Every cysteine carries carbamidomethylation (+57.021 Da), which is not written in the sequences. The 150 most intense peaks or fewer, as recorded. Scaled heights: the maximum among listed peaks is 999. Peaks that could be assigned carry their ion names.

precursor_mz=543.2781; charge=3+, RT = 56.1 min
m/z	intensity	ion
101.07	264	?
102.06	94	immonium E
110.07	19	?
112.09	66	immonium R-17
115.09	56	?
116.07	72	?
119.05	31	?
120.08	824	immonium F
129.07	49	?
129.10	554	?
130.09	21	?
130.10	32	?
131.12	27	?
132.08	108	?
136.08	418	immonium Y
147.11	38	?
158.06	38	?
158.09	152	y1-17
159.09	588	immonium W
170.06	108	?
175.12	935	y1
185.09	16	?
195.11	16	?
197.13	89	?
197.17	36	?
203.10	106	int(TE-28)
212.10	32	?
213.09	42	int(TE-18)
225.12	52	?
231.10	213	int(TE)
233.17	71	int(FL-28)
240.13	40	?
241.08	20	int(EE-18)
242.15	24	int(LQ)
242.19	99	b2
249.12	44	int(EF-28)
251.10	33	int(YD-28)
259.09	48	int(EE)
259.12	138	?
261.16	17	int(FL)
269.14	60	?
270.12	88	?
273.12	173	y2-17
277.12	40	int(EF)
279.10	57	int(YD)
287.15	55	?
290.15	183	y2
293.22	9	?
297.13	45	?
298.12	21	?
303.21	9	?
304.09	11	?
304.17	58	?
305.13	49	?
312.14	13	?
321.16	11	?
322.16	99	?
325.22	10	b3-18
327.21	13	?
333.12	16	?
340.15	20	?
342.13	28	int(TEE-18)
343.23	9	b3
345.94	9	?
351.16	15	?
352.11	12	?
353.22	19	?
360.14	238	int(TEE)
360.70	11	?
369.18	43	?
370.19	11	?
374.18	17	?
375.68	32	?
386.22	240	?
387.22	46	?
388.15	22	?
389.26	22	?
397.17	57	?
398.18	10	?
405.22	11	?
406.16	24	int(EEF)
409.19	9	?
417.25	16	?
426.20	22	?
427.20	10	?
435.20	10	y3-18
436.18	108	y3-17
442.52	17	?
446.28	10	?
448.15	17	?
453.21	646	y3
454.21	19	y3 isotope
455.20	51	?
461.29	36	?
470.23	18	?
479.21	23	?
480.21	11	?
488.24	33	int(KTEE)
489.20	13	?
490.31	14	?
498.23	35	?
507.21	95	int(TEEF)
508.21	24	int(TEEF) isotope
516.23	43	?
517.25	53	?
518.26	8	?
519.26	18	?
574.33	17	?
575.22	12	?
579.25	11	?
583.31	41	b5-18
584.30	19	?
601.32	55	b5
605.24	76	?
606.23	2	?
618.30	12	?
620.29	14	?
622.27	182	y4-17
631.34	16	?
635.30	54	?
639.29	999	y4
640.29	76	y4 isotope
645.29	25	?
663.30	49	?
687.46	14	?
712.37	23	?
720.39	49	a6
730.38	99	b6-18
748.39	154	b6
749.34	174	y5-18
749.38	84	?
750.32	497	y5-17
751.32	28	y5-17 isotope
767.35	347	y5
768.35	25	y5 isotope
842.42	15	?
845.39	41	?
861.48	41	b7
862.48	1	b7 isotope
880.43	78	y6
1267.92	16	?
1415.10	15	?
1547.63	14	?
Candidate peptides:
#1 LKTEEFLQWYDR 0.98
PTMs: none
Elemental formula: C76H110N18O22
Calculated monoisotopic mass: 1626.8042 Da
Error: +5.1 ppm
Share of listed intensity explained: 68%
Bonds covered: 9 of 11
Precursor neutral mass: 1626.812 Da
Order not fixed by the main ion series: L1-K2

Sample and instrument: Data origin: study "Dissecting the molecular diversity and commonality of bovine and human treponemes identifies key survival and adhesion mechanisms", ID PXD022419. Recorded for this sample: material: cell pellet. The digest was prepared with trypsin. Measured on Q Exactive.